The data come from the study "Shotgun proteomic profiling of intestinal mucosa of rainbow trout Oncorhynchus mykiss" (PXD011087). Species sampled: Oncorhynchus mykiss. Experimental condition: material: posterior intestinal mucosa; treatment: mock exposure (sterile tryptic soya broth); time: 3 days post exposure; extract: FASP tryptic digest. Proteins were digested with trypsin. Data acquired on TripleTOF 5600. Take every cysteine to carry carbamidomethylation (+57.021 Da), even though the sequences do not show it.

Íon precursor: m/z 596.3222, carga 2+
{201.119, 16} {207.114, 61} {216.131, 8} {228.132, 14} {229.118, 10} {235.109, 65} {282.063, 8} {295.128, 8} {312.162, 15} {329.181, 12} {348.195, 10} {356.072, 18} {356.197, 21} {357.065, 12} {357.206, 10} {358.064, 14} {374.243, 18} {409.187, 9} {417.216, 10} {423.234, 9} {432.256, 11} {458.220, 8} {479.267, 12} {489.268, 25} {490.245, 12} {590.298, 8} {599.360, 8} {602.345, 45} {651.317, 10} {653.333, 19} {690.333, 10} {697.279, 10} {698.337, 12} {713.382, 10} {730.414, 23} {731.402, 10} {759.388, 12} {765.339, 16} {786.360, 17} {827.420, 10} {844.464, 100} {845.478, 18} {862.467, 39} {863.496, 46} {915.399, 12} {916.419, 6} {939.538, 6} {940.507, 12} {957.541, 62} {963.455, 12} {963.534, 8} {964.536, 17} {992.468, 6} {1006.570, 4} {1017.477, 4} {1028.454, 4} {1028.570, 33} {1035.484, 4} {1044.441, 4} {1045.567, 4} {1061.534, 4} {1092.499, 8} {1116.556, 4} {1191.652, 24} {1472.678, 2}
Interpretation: YALNQIDNIK 99%
Modifications: none; Elemental formula: C53H86N14O17; Calculated monoisotopic mass: 1190.6295 Da; Explained intensity: 52%; Bond coverage: 7 of 9; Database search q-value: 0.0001; Neutral mass: 1190.630 Da
Peak assignments: 844.464 = y7, 235.109 = b2, 957.541 = y8, 207.114 = a2, 602.345 = y5, 1028.570 = y9, 489.268 = y4, 1191.652 = p, 730.414 = y6, 356.197 = int(LNQ), 374.243 = y3, 479.267 = y8++, 940.507 = y8-NH3, 827.420 = y7-NH3, 713.382 = y6-NH3, 229.118 = int(ID), 348.195 = b3, 590.298 = b5, 939.538 = y8-H2O